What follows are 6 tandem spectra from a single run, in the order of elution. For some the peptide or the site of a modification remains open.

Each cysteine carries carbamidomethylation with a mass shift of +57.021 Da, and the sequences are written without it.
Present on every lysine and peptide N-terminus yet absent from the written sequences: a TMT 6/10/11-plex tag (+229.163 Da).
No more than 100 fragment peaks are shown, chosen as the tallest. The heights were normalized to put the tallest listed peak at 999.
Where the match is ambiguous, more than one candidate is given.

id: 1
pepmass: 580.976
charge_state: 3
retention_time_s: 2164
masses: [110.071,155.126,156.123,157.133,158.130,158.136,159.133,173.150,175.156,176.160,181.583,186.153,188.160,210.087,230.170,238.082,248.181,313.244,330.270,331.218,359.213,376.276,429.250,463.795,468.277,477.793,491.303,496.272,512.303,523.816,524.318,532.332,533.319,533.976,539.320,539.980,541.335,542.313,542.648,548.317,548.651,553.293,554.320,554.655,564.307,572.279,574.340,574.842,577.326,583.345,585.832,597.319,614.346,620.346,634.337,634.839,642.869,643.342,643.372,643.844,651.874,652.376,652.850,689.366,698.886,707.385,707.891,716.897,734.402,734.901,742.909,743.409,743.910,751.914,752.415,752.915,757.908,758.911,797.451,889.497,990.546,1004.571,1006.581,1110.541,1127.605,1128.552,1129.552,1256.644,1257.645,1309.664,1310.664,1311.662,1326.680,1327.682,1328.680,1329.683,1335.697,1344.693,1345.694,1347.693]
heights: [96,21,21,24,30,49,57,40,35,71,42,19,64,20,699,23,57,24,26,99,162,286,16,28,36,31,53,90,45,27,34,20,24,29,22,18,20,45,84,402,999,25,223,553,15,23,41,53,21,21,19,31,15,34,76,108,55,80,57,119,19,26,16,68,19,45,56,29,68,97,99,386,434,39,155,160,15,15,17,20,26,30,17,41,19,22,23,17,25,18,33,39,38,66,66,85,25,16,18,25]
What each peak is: {"y1": 376.276, "y2": 491.303, "y3": 620.346, "b1": 359.213, "b2": 496.272, "b3": 597.319, "b4++": 477.793, "y4-H3PO4": 689.366, "y5-H3PO4++": 523.816, "y6-H3PO4++": 574.340, "y7-H3PO4++": 642.869, "b5-H3PO4++": 512.303, "b7-H3PO4++": 634.337, "a1": 331.218, "a2": 468.277, "parent-H3PO4+++": 548.317, "imm. H": 110.071, "whole tag": 230.170, "y5-H3PO4++ iso1": 524.318, "y6-H3PO4++ iso1": 574.842, "b7-H3PO4++ iso1": 634.839, "y7-H3PO4++ iso1": 643.372}
Sequences that fit:
  EHTKS(+79.97)EDK (99%)
Mods: phosphorylation on S5 | Matched intensity: 32% | Cleavages seen: 7 of 7 | Species: Plasmodium falciparum

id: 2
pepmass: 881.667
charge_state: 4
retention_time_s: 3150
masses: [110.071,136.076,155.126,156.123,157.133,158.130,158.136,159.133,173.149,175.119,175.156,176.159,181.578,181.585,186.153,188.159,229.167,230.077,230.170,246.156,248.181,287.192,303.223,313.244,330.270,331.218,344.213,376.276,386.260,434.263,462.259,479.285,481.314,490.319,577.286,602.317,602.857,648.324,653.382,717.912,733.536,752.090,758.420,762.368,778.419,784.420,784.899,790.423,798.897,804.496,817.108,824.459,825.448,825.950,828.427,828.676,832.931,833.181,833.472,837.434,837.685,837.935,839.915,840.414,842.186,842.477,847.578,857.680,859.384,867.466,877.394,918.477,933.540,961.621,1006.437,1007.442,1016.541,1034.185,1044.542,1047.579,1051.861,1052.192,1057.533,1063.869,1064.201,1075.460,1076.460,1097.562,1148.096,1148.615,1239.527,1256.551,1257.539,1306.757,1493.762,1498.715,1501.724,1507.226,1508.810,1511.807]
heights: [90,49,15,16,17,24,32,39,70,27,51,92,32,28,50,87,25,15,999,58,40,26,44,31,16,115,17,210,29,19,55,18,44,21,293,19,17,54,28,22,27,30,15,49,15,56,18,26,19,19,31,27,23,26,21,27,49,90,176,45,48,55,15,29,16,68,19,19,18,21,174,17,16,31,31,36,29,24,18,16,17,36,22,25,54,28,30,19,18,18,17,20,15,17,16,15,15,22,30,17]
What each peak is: {"y1": 376.276, "y2": 733.536, "y3": 847.578, "y4": 961.621, "y4++": 481.314, "y6++": 602.857, "y7++": 653.382, "y10++": 825.448, "y13+++": 784.420, "b1": 331.218, "b2": 462.259, "b3": 577.286, "b4": 648.324, "b5": 762.368, "b6": 877.394, "b7": 1006.437, "b6-H2O": 859.384, "b8-H3PO4": 1075.460, "a1": 303.223, "a2": 434.263, "imm. Y": 136.076, "whole tag": 230.170, "y10++ iso1": 825.950, "b7 iso1": 1007.442, "b8-H3PO4 iso1": 1076.460}
Sequences that fit:
  TMDANDES(+79.97)YKT(+79.97)SEQTNENNKK (35%)
  TMDANDES(+79.97)Y(+79.97)KTSEQTNENNKK (35%)
  TMDANDES(+79.97)YKTS(+79.97)EQTNENNKK (10%)
  TMDANDESY(+79.97)KT(+79.97)SEQTNENNKK (10%)
Same sequence; the site is what is uncertain.
Species: Plasmodium falciparum

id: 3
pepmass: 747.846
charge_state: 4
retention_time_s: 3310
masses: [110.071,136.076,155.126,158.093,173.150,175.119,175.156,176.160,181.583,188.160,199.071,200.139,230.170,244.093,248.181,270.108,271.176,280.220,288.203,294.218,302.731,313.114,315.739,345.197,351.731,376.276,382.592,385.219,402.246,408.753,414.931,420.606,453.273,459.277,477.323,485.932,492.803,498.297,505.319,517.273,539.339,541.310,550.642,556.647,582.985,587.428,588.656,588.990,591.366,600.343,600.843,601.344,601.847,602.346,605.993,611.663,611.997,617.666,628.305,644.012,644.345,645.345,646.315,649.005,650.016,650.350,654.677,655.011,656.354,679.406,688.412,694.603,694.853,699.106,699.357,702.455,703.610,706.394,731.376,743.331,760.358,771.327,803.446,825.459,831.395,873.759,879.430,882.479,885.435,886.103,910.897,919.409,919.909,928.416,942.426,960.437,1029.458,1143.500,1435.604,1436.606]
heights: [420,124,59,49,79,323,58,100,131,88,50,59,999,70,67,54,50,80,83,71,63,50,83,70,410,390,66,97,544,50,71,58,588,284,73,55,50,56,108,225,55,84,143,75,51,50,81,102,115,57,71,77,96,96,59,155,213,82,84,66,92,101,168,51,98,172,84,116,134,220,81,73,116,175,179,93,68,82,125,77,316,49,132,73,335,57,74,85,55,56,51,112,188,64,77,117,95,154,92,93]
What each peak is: {"y1": 175.119, "y2": 288.203, "y3": 402.246, "y4": 517.273, "y5": 646.315, "y6": 760.358, "y7": 831.395, "y8": 960.437, "b1": 587.428, "b1++": 294.218, "b2": 702.455, "b2++": 351.731, "b3++": 408.753, "b6+++": 485.932, "y1-NH3": 158.093, "y2-NH3": 271.176, "y3-NH3": 385.219, "y5-H2O": 628.305, "y8-H2O": 942.426, "y9-H3PO4": 1029.458, "y10-H3PO4": 1143.500, "y12-H3PO4": 1435.604, "b6-H3PO4++": 679.406, "b8-H3PO4++": 825.459, "b9-H3PO4++": 882.479, "imm. Y": 136.076, "whole tag": 230.170, "y12-H3PO4 iso1": 1436.606}
Sequences that fit:
  KDNKS(+79.97)DYENS(+79.97)EANEDNIR (99%)
Mods: phosphorylation on S5 and phosphorylation on S10 | Matched intensity: 40% | Cleavages seen: 12 of 17 | Species: Plasmodium falciparum

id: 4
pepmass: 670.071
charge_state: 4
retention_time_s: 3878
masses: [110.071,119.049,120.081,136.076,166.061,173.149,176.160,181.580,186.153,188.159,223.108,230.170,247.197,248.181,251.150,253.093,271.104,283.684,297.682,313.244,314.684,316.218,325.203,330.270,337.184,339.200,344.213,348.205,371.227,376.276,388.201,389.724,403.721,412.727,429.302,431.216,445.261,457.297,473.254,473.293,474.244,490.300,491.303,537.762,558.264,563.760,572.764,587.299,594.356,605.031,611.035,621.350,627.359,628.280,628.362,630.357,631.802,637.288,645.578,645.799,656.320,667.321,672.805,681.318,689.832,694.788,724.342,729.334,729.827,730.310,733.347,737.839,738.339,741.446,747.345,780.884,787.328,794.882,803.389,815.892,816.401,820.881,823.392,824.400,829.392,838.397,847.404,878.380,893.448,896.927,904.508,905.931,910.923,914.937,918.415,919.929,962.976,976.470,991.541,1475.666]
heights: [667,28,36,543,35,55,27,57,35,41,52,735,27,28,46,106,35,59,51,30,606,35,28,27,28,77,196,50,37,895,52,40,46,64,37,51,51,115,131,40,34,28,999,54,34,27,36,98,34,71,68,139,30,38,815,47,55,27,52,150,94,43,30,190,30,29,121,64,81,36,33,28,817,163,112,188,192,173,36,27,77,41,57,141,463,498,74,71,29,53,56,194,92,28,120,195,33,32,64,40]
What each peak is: {"y1": 376.276, "y2": 491.303, "y3": 628.362, "y3++": 314.684, "y4": 741.446, "y4++": 371.227, "y5": 904.508, "y6": 991.541, "b1": 344.213, "b2": 473.254, "b3": 587.299, "b9++": 694.788, "b10++": 730.310, "b11++": 787.328, "y2-H2O": 473.293, "b4-H3PO4": 656.320, "b5-H3PO4": 803.389, "b6-H3PO4": 918.415, "b7-H3PO4++": 537.762, "b9-H3PO4++": 645.799, "b10-H3PO4++": 681.318, "b11-H3PO4": 1475.666, "b11-H3PO4++": 738.339, "b12-H3PO4++": 794.882, "b13-H3PO4++": 838.397, "b13-H2O++": 878.380, "b14-H3PO4++": 919.929, "b15-H3PO4++": 976.470, "a1": 316.218, "a2": 445.261, "parent-H3PO4++++": 645.578, "int IH": 251.150, "int HD": 253.093, "imm. H": 110.071, "imm. F": 120.081, "imm. Y": 136.076, "whole tag": 230.170}
Sequences that fit:
  NENS(+79.97)FDRSEANISYIHDK (99%)
Mods: phosphorylation on S4 | Matched intensity: 70% | Cleavages seen: 12 of 17 | Species: Plasmodium falciparum

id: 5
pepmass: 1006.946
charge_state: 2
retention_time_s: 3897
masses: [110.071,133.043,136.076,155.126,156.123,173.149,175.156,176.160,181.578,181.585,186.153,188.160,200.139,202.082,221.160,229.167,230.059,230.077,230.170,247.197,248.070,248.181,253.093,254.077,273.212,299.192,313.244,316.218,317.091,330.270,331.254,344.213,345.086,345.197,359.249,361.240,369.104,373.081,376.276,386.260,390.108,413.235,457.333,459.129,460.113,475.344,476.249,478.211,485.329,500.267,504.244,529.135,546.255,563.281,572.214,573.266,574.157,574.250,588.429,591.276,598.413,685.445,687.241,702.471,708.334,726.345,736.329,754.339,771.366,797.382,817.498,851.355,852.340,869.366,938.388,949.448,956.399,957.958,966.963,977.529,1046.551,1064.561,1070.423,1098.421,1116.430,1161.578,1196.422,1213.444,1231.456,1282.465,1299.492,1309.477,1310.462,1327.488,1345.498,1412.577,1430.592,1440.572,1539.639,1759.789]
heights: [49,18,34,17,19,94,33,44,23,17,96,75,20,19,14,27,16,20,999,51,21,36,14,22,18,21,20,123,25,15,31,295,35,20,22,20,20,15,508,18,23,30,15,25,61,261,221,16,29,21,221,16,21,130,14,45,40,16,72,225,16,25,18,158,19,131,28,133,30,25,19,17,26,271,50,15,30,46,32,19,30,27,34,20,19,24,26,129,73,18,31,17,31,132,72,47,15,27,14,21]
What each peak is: {"y1": 376.276, "y2": 475.344, "y3": 588.429, "y4": 702.471, "y5": 817.498, "y6": 977.529, "b1": 344.213, "b2": 504.244, "b3": 591.276, "b4": 754.339, "b5": 869.366, "y1-NH3": 359.249, "y2-H2O": 457.333, "y4-NH3": 685.445, "y7-H3PO4": 1046.551, "y8-H3PO4": 1161.578, "b3-H2O": 573.266, "b3-NH3": 574.250, "b4-H2O": 736.329, "b5-H2O": 851.355, "b5-NH3": 852.340, "b6-H3PO4": 938.388, "b7-H3PO4": 1098.421, "b8-H3PO4": 1213.444, "b9-H3PO4": 1327.488, "b10-H3PO4": 1440.572, "b11-H3PO4": 1539.639, "a1": 316.218, "a2": 476.249, "a3": 563.281, "a4": 726.345, "parent-H3PO4++": 957.958, "int DN-CO": 202.082, "int CS-H2O": 230.059, "int DN": 230.077, "int CS": 248.070, "int CDN": 390.108, "imm. C(cam)": 133.043, "imm. Y": 136.076, "whole tag": 230.170}
Sequences that fit:
  NCSYDS(+79.97)CDNIVK (99%)
Mods: phosphorylation on S6 | Matched intensity: 72% | Cleavages seen: 11 of 11 | Species: Plasmodium falciparum

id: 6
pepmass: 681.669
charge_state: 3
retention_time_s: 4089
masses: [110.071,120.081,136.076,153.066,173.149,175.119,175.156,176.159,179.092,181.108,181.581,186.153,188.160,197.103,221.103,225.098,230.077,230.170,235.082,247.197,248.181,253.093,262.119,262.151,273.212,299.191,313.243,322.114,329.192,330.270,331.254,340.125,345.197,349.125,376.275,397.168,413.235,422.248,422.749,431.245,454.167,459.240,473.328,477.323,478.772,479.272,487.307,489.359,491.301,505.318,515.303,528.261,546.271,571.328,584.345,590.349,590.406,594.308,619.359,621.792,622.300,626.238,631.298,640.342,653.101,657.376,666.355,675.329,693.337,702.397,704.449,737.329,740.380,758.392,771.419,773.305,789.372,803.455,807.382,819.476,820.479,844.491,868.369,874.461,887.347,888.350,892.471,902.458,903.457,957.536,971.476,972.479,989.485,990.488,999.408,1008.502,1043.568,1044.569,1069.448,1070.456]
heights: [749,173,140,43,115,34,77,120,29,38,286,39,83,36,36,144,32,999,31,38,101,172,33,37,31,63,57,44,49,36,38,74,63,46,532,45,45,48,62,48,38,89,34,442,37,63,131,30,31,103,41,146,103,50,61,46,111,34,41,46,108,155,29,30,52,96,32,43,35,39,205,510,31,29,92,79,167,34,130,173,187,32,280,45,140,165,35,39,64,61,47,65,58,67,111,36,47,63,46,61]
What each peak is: {"y1": 376.275, "y2": 477.323, "y3": 590.406, "y4": 704.449, "y5": 819.476, "y6++": 478.772, "y7": 1043.568, "b1": 397.168, "b3": 626.238, "b4": 773.305, "b5": 887.347, "y11-NH3++": 758.392, "b2-H3PO4": 413.235, "b3-H3PO4": 528.261, "b4-H3PO4": 675.329, "b5-H3PO4": 789.372, "b6-H3PO4": 902.458, "b7-H3PO4": 989.485, "b7-H2O": 1069.448, "int SHD-H2O": 322.114, "int SHD": 340.125, "int SHDN": 454.167, "imm. H": 110.071, "imm. F": 120.081, "whole tag": 230.170, "b7-H3PO4 iso1": 990.488}
Sequences that fit:
  S(+79.97)NDFNISHDNITK (99%)
Mods: phosphorylation on S1 | Matched intensity: 46% | Cleavages seen: 11 of 12 | Species: Plasmodium falciparum

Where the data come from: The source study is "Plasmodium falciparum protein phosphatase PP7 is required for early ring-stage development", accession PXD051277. The sample originates from Plasmodium falciparum 3D7. Experimental condition: strain: 3D7 DiCre PP7-HA:loxP; material: schizonts (saponin-lysed parasite pellet); medium: RPMI 1640 with Albumax II in human erythrocytes; extract: SMOAC phosphopeptide enrichment, basic reversed-phase fractionation; tmt channels: vehicle (DMSO) vs rapamycin-induced PP7 disruption, 5 each; fraction: fraction 4. The digestion used trypsin. How were the spectra acquired? On Orbitrap Eclipse, using HCD.